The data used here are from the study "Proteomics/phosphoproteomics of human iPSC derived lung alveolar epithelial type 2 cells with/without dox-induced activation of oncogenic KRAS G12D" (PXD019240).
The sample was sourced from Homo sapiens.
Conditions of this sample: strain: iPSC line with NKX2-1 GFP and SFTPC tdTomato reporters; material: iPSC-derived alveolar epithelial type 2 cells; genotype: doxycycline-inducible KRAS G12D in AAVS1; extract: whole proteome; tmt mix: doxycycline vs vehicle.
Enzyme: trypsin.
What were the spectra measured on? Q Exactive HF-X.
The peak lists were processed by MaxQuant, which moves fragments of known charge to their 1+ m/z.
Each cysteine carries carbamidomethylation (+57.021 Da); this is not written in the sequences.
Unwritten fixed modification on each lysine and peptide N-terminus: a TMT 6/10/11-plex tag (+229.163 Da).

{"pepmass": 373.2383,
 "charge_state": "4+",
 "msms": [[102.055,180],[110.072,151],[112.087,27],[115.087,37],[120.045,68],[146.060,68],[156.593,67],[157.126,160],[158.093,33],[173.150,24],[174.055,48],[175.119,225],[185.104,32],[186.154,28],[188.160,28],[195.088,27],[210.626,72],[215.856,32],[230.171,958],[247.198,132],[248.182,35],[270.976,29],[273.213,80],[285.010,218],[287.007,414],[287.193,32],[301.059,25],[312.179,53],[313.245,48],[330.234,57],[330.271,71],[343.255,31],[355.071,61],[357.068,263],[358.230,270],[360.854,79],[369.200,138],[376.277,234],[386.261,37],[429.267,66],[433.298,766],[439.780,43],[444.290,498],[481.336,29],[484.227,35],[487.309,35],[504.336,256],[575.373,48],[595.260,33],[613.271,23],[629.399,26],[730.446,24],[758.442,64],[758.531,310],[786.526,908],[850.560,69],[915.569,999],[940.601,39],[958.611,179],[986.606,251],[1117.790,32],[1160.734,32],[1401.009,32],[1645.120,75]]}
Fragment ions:
ion	m/z
y1 +K	376.28
y2 +G	433.30
y3 +A	504.34
y4 +A	575.37
b1 +G	287.19
b2 +A	358.23
b3 +A	429.27
b4 +K	786.53
b5 +E	915.57
b6 +A	986.61
y3-NH3	487.31
a2	330.23
a4	758.53
a6	958.61
imm. E	102.06
tag ion	230.17
Shortlist:
  GAAKEAAGK - 0.99
Elemental formula: C57[13C]12H119N14[15N]3O18; Calculated mass: 1488.9233 Da; Precursor error: +0.6 ppm; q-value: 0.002; Protein: Heterogeneous nuclear ribonucleoprotein U (HNRNPU, Q00839); Position in protein: 178-186; Taxon: Homo sapiens; Observed mass: 1488.924 Da; Order not shown by the fragments: none